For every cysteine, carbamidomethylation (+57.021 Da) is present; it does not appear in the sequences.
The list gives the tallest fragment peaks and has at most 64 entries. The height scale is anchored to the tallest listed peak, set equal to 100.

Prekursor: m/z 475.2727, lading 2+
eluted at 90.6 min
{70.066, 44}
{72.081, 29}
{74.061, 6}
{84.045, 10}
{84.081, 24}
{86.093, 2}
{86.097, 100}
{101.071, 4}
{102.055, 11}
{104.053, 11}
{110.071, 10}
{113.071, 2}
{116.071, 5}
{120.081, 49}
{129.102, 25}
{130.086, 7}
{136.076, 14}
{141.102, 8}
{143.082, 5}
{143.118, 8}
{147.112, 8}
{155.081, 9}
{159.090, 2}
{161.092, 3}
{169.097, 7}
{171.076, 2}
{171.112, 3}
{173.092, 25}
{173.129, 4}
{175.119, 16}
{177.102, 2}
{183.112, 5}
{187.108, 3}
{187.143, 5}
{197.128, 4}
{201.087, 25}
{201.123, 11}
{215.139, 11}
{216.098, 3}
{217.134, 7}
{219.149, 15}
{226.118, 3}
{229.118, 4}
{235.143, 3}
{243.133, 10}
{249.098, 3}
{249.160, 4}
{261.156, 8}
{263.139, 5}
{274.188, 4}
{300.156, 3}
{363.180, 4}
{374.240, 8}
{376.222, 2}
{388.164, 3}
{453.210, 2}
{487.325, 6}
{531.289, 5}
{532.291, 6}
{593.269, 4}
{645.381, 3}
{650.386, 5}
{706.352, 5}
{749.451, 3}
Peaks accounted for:
mz,ion
147.112,y1
261.156,y2
374.240,y3
487.325,y4
650.386,y5
749.451,y6
201.087,b2
300.156,b3
129.102,y1-H2O
130.086,y1-NH3
173.092,a2
376.222,int(VYI)
72.081,V immonium
84.045,E-H2O immonium
84.081,K-NH3 immonium
86.097,L/I immonium
102.055,E immonium
136.076,Y immonium
Leading candidate: AEVYILNK
Certainty: 90%
Mods: none
Elemental formula: C44H72N10O13
Theoretical neutral mass: 948.5280 Da
Explained intensity: 48%
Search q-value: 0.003
Termini: one end was not made by the enzyme
Residues whose order the peaks leave open: A1-E2

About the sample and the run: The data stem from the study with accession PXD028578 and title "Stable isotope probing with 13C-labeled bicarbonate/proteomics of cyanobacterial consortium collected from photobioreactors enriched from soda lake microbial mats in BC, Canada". Sample details: organism: cyanobacterial consortium (Candidatus Phormidium alkaliphilum with heterotrophic bacteria); material: cell pellet; treatment: 13C-bicarbonate (2% 13C); setting: stirred photobioreactor, 16:8 h light:dark. The proteins had been digested by trypsin. Instrument used: Q Exactive. Fragmentation used: HCD.